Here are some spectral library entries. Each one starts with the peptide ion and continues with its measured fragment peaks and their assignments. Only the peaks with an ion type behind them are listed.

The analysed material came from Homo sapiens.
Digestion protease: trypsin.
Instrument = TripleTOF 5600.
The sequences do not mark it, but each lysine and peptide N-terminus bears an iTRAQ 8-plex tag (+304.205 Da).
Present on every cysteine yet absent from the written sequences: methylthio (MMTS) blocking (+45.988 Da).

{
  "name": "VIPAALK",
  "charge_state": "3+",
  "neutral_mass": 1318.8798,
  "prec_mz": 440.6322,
  "ms2": [[240.133,188,"PAA internal"],[305.212,290,"whole tag"],[376.281,167,"a1"],[404.280,999,"b1"],[451.315,617,"y1"],[517.364,580,"b2"],[564.407,114,"y2"],[635.434,144,"y3"],[685.450,111,"b4"],[706.487,44,"y4"],[728.490,33,"a5"],[756.483,79,"b5"],[803.524,55,"y5"]]
}
Assignment confidence: 99%